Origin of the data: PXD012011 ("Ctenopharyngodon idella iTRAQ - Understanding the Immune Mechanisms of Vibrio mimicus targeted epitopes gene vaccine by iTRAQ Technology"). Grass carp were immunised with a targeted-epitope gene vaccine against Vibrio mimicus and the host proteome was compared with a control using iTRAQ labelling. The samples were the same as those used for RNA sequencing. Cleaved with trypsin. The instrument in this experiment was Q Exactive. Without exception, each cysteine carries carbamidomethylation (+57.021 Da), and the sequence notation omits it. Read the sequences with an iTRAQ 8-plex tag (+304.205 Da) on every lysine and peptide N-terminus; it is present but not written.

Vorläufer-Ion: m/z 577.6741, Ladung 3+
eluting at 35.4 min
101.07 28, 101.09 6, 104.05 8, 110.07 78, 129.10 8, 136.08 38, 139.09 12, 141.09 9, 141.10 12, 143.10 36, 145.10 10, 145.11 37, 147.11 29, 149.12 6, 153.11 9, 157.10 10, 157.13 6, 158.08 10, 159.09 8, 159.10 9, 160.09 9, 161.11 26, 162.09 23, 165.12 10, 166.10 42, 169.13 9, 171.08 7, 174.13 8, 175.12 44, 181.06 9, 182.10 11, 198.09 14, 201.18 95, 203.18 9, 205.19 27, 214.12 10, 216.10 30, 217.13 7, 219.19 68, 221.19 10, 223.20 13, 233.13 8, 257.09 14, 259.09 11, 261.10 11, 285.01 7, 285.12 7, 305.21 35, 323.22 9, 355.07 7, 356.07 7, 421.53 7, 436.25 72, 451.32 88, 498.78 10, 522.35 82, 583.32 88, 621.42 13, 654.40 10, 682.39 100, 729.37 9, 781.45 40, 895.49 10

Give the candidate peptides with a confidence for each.
MFVVNTNVAK, high

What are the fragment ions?
104.05 M immonium | 305.21 cleaved tag | 436.25 b1+ | 451.32 y1+ | 522.35 y2+ | 583.32 b2+ | 621.42 y3+ | 654.40 a3+ | 682.39 b3+ | 781.45 b4+ | 895.49 b5+

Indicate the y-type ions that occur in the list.
y1, y2 and y3.

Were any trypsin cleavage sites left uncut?
It has none.

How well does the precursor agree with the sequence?
Against the calculated m/z of 577.6743, the error is -0.3 ppm.